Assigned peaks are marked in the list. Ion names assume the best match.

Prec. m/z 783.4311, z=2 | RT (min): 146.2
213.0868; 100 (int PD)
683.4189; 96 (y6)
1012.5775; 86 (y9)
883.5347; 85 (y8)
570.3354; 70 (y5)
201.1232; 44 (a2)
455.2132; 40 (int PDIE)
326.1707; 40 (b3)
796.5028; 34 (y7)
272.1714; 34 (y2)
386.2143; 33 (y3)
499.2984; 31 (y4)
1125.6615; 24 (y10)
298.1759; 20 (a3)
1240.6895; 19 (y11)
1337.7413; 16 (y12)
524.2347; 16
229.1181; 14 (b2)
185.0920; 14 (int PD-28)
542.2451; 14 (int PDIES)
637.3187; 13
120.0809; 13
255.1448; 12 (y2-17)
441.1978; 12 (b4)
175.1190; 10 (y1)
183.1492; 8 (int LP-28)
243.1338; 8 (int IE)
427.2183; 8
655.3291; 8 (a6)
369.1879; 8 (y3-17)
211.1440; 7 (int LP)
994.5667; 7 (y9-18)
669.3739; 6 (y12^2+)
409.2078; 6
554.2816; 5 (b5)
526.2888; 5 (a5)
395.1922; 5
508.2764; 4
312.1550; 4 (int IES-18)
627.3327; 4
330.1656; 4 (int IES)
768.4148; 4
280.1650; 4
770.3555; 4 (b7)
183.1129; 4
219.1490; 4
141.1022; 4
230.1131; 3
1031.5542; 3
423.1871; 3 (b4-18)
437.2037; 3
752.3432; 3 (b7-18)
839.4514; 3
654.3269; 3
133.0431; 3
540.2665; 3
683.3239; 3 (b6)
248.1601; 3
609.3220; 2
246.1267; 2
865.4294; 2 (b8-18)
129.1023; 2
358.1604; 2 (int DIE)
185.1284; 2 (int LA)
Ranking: {"DLPDIESILALNPR": 0.99}
Chemical formula: C69H116N18O23
Calculated mass: 1564.8461 Da
Backbone bonds with an ion: 12 of 13
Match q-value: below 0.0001
From protein: Dihydropyrimidine dehydrogenase [NADP(+)] (dpydb, A0A8C4DAH5)
Order not fixed by the main ion series: D1-L2

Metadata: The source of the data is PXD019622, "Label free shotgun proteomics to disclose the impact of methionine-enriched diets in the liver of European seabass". Sample species: Dicentrarchus labrax. Recorded for this sample: material: liver; time: 85 days of feeding. Proteins were proteolysed with trypsin. The data come from Q Exactive.